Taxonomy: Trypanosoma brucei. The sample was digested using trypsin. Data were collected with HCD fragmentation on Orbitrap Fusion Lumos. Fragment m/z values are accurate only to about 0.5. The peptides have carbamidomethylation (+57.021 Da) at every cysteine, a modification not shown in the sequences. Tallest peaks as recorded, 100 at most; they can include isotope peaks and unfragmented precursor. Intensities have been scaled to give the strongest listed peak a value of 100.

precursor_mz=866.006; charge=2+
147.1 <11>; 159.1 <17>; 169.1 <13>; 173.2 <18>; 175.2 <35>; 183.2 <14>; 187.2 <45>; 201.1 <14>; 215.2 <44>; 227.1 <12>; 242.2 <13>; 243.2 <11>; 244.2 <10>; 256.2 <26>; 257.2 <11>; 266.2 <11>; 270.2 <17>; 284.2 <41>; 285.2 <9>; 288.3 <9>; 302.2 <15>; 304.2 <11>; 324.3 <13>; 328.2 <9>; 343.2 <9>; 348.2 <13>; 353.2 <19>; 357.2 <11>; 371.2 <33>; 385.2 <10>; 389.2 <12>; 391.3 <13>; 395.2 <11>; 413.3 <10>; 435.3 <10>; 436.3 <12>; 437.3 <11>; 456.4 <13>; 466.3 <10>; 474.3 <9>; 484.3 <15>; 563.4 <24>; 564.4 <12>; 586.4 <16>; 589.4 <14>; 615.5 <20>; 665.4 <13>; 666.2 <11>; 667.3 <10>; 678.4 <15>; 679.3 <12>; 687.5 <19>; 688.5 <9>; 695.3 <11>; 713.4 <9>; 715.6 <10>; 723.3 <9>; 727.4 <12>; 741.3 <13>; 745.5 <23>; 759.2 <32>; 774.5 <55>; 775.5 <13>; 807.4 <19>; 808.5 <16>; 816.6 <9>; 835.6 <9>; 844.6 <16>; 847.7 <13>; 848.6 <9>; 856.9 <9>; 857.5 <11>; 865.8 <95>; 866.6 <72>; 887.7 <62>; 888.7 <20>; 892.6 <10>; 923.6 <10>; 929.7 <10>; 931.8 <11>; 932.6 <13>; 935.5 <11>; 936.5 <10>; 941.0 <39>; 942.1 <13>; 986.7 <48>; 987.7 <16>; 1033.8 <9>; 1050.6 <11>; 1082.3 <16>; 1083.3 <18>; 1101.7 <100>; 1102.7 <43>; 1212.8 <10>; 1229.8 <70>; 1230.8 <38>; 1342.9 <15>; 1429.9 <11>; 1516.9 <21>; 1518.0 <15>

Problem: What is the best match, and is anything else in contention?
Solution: TLSSLKDVLSTGQILR
Conf.: 99%
Also possible: none

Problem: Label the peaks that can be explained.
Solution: 175.2: y1, 288.3: y2, 586.4: y5, 687.5: y6, 774.5: y7, 887.7: y8, 986.7: y9, 1101.7: y10, 1229.8: y11, 615.5: y11++, 1342.9: y12, 1429.9: y13, 715.6: y13++, 1516.9: y14, 759.2: y14++, 215.2: b2, 302.2: b3, 389.2: b4, 745.5: b7, 844.6: b8, 1212.8: y11-NH3, 284.2: b3-H2O, 371.2: b4-H2O, 484.3: b5-H2O, 727.4: b7-H2O, 187.2: a2, 474.3: a5, 688.5: y6 isotope, 775.5: y7 isotope, 888.7: y8 isotope, 987.7: y9 isotope, 1102.7: y10 isotope, 1230.8: y11 isotope, 1518.0: y14 isotope

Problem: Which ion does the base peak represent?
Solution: The ion y10 accounts for m/z 1101.7: the last 10 residues (DVLSTGQILR), charge 1+.

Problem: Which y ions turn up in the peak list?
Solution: y1, y2, y5, y6, y7, y8, y9, y10, y11, y12, y13 and y14.

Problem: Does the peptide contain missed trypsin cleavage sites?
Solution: The peptide has 1, after K6.

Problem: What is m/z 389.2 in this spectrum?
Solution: Peak at m/z 389.2, assigned b4: the first 4 residues (TLSS), charge 1+.